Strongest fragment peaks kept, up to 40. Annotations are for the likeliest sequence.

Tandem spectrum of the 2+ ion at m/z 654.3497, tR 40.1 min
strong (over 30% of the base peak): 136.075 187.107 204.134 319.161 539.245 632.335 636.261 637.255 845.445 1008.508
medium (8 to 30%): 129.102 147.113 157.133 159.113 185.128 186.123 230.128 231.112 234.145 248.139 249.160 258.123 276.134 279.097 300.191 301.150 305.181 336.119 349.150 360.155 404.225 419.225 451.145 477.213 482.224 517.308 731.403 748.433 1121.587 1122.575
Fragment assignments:
136.075: Imm-Y
845.445: y8
1008.508: y9
187.107: b2
632.335: y6
159.113: a2
1121.587: y10
517.308: y5
731.403: y7
300.191: b3
404.225: y4
Putative peptide: SVLYNVDLATGR (confidence 99%)
Chemical formula: C57H94N16O19
Mass error: -2.5 ppm
Matched intensity: 33%
Bond coverage: 7 of 11
Observed mass: 1306.685 Da
Residues the ladder does not order: S1-V2, A9-R12

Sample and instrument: The biological material was derived from Prevotella intermedia ATCC 25611 = DSM 20706. Conditions of this sample: strain: ATCC 25611. The enzyme used for digestion was trypsin. Data were collected on Orbitrap Fusion Lumos.